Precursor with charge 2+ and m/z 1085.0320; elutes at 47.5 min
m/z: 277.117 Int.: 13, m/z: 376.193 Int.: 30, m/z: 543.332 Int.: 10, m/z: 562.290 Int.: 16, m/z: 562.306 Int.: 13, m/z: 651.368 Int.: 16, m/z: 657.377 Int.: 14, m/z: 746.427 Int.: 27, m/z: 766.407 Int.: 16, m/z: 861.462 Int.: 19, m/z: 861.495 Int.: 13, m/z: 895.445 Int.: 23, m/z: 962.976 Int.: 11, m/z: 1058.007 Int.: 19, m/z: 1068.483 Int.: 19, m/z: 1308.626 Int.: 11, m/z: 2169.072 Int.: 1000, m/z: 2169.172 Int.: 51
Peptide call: VFEVSLADLQGDEDNAYRK
Posterior probability: 0.60
Marked peaks:
m/z: 277.117 Int.: 13 [?], m/z: 376.193 Int.: 30 [b3], m/z: 543.332 Int.: 10 [?], m/z: 562.290 Int.: 16 [b5], m/z: 562.306 Int.: 13 [?], m/z: 651.368 Int.: 16 [y5], m/z: 657.377 Int.: 14 [?], m/z: 746.427 Int.: 27 [?], m/z: 766.407 Int.: 16 [?], m/z: 861.462 Int.: 19 [?], m/z: 861.495 Int.: 13 [?], m/z: 895.445 Int.: 23 [?], m/z: 962.976 Int.: 11 [?], m/z: 1058.007 Int.: 19 [?], m/z: 1068.483 Int.: 19 [?], m/z: 1308.626 Int.: 11 [y11], m/z: 2169.072 Int.: 1000 [?], m/z: 2169.172 Int.: 51 [?]

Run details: Material from Arabidopsis thaliana was analysed. Conditions of this sample: material: seedlings; time: 10 days; extract: anti-GFP immunoprecipitation. Protease: trypsin. Fragmentation was carried out by CID, with timsTOF Pro as the instrument.